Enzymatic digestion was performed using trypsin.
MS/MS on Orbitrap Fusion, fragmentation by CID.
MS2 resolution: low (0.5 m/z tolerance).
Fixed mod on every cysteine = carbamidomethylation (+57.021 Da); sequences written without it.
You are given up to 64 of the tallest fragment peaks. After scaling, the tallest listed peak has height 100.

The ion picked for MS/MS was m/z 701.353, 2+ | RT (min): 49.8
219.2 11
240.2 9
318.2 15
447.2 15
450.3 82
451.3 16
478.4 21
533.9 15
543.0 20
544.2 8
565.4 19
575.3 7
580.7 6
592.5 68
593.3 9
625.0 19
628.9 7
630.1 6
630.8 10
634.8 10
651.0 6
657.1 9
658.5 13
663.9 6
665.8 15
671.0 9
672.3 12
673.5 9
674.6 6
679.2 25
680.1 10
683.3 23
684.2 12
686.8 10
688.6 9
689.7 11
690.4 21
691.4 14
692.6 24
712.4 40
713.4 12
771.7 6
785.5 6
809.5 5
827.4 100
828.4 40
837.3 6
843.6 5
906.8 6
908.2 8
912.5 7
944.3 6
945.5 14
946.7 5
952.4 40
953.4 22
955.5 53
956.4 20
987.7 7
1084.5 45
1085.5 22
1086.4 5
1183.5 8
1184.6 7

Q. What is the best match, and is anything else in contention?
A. AFVEKDFDGFAR
Confidence in the match: 99%

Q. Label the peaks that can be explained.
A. y7 at 827.4, y4 at 450.3, y10++ at 592.5, y8 at 955.5, y9 at 1084.5, b8 at 952.4, y6 at 712.4, y7 M+1 at 828.4, precursor-H2O++ at 692.6, b8 M+1 at 953.4, y9 M+1 at 1085.5, b6 at 690.4, y8++ at 478.4, y9++ at 543.0, y8 M+1 at 956.4, y5 at 565.4, y4 M+1 at 451.3, b4 at 447.2, y11++ at 665.8, y9-H2O++ at 533.9, b3 at 318.2, y6 M+1 at 713.4, b6-H2O at 672.3, b2 at 219.2, y10 at 1183.5, y10 M+1 at 1184.6, b5 at 575.3, b7 at 837.3

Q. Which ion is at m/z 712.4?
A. At m/z 712.4: y6, corresponding to the last 6 residues (FDGFAR), charge 1+.

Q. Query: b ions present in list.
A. b2, b3, b4, b5, b6, b7 and b8.

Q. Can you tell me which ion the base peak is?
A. That's y7 at m/z 827.4, in other words the last 7 residues (DFDGFAR), charge 1+.

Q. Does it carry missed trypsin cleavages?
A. 1, C-terminal to K5.